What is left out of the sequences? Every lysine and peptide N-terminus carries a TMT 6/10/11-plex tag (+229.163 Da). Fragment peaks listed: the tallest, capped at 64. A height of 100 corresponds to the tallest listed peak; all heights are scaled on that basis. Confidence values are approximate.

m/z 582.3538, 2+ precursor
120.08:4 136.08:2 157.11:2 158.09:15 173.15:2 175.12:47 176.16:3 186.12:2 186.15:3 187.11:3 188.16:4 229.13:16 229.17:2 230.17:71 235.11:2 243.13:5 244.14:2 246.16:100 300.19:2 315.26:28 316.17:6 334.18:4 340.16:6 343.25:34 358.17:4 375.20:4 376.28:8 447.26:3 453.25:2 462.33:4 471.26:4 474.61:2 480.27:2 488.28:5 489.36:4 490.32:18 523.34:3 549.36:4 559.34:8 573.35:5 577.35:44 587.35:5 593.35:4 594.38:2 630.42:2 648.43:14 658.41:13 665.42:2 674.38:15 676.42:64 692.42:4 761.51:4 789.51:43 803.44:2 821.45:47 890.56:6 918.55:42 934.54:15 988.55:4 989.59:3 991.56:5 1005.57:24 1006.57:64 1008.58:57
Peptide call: IFSVLEAR, confident, 99%
Modified residues: only the fixed ones; Chemical formula: C51[13C]4H91N12[15N]O14; Monoisotopic mass: 1162.6913 Da; Error: +1.5 ppm; Bond coverage: 7 of 7; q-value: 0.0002; Protein: histidine--tRNA ligase (HisRS, Q8IQX8); Protein positions: 447-454; Taxon: Drosophila melanogaster; Measured neutral mass: 1162.693 Da; Stretches of unproven order: none
Labelled peaks:
  246.16 y2+
  230.17 cleaved tag
  676.42 b4+
  821.45 y7+
  175.12 y1+
  577.35 b3+
  789.51 b5+
  918.55 b6+
  343.25 b1+
  315.26 a1+
  490.32 b2+
  229.13 y2-NH3+
  674.38 y6+
  158.09 y1-NH3+
  648.43 a4+
  658.41 b4-H2O+
  559.34 b3-H2O+
  316.17 internal FSV-H2O
  890.56 a6+
  243.13 internal LE
  488.28 y4+
  587.35 y5+
  573.35 parent-H2O++
  471.26 y4-NH3+
  549.36 a3+
  375.20 y3+
  120.08 imm F
  761.51 a5+
  334.18 internal FSV
  462.33 a2+
  358.17 y3-NH3+
  187.11 internal SV
  989.59 b7+
  447.26 internal FSVL
  235.11 internal FS
  803.44 y7-H2O+
  300.19 internal SVL
  157.11 y1-H2O+

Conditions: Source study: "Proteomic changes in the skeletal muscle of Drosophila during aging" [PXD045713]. Sample organism: Drosophila melanogaster. Recorded for this sample: run type: fraction series; strain: w1118; material: thorax (skeletal muscle), male; mixed conditions: age 1 week and 8 weeks; fraction: 14. The enzyme used for digestion was trypsin. Tandem mass spectra were obtained on Orbitrap Fusion by means of HCD fragmentation.